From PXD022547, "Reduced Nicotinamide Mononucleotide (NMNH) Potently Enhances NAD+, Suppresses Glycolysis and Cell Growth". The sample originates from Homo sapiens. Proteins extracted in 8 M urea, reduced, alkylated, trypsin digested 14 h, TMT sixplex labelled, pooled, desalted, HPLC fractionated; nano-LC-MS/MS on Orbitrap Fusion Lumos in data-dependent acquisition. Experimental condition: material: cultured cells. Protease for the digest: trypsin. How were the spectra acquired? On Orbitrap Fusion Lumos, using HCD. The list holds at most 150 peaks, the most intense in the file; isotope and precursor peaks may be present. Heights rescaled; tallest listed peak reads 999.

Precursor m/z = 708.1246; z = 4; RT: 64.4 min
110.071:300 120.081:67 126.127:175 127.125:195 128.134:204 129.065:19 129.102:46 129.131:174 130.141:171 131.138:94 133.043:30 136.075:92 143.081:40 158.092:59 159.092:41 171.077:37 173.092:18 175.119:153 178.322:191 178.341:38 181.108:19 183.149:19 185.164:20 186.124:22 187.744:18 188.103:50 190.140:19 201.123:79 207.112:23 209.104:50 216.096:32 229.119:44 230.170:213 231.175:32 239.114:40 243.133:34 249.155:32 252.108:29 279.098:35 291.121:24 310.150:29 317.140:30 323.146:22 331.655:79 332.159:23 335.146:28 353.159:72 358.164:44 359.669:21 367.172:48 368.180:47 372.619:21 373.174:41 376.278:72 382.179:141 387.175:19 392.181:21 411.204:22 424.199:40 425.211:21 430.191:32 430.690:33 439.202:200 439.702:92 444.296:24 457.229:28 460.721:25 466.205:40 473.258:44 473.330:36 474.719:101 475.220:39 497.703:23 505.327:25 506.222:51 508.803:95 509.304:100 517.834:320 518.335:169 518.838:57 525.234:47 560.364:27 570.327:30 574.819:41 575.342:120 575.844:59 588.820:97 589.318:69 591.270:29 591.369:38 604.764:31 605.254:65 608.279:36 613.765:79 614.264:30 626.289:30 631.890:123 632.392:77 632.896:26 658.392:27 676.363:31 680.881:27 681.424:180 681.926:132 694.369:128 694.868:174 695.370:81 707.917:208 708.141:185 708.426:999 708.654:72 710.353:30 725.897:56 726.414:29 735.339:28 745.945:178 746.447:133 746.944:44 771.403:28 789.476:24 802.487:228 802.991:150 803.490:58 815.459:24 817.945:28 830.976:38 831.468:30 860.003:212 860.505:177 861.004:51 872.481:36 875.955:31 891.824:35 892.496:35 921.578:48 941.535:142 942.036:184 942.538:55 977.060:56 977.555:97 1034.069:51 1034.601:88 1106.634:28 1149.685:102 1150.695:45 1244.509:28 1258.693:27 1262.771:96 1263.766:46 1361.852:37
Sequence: NTHATTHNAYDLEVIDIFK(+229.16)IER
Match confidence: confident
Lower-ranked matches: none close
PTMs: a TMT 6/10/11-plex tag on K19
Monoisotopic mass: 2828.4660 Da
Bond coverage: 16 of 21
From protein: Poly [ADP-ribose] polymerase 1 (PARP1, P09874)
Position in protein: 820-841
Organism: Homo sapiens
Explained peaks: y6²⁺ at 517.834, Imm-H at 110.071, y11²⁺ at 802.487, cleaved tag at 230.170, y12²⁺ at 860.003, reporter ion at 128.134, b8²⁺ at 439.202, reporter ion at 127.125, y13²⁺ 13C at 942.036, y9²⁺ at 681.424, y10²⁺ at 745.945, y12²⁺ 13C at 860.505, reporter ion at 126.127, reporter ion at 129.131, reporter ion at 130.141, y6²⁺ 13C at 518.335, y1 at 175.119, y11²⁺ 13C at 802.991, y13²⁺ at 941.535, b7²⁺ at 382.179, y10²⁺ 13C at 746.447, y9²⁺ 13C at 681.926, y8²⁺ at 631.890, y7²⁺ at 575.342, y7 at 1149.685, b9²⁺ at 474.719, y14²⁺ 13C at 977.555, y8 at 1262.771, reporter ion at 131.138, b8²⁺ 13C at 439.702, Imm-Y at 136.075, b11²⁺ at 613.765, internal DL-CO at 201.123, y8²⁺ 13C at 632.392, b3 at 353.159, Imm-F at 120.081, b11-NH3²⁺ at 605.254, y7²⁺ 13C at 575.844, y1-NH3 at 158.092, y11²⁺ 13C2 at 803.490, y6²⁺ 13C2 at 518.838, y14²⁺ at 977.060, y13²⁺ 13C2 at 942.538, y12²⁺ 13C2 at 861.004, y15²⁺ at 1034.069, internal HA at 209.104, a2 at 188.103, y5 at 921.578, y8 13C at 1263.766, y7 13C at 1150.695, internal DL at 229.119, internal DLE at 358.164, y10²⁺ 13C2 at 746.944, b7-H2O²⁺ at 373.174, b4 at 424.199, b9-NH3²⁺ at 466.205, internal TH at 239.114, b9²⁺ 13C at 475.220, y9 at 1361.852, b6-H2O at 608.279, internal YD at 279.098, internal LE at 243.133, b8-NH3²⁺ at 430.690, cleaved tag 13C at 231.175, b2 at 216.096, b8-H2O²⁺ at 430.191, b11-H2O²⁺ at 604.764, b11²⁺ 13C at 614.264, b6 at 626.289, internal HN at 252.108, internal THA at 310.150, b3-H2O at 335.146, internal DLEV at 457.229, y8²⁺ 13C2 at 632.896, internal HNA at 323.146, internal YDL at 392.181, internal HA-CO at 181.108, internal AT at 173.092